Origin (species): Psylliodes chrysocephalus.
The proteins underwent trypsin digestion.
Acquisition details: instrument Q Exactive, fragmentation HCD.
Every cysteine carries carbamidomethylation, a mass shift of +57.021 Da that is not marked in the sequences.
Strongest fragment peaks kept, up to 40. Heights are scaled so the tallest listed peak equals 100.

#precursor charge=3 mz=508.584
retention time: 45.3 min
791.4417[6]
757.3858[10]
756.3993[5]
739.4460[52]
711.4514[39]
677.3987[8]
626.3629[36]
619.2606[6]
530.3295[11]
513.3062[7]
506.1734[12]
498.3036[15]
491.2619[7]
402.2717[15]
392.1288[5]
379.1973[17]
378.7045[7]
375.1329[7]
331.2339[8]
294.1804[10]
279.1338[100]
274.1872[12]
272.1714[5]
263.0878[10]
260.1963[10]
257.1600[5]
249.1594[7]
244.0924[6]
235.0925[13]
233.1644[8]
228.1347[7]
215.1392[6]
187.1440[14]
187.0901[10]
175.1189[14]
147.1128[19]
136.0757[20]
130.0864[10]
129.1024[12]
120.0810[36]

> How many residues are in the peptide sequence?
Length: 13 residues.

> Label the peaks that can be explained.
147.1128,y1
260.1963,y2
331.2339,y3
402.2717,y4
530.3295,y5
677.3987,y6
791.4417,y7
263.0878,b2
392.1288,b3
506.1734,b4
619.2606,b5
129.1024,y1-H2O
130.0864,y1-NH3
513.3062,y5-NH3
235.0925,a2
375.1329,MEN internal
120.0810,imm(F)

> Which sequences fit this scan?
MMENINNFQAAIK, 99%

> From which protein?
Calponin-homology (CH) domain-containing protein (PSYICH_LOCUS7591, A0A9P0CUG5), residues 75 to 87.

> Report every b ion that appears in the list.
b2, b3, b4 and b5.

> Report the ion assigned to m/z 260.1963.
For m/z 260.1963, the assignment is y2: the last 2 residues (IK), charge 1+.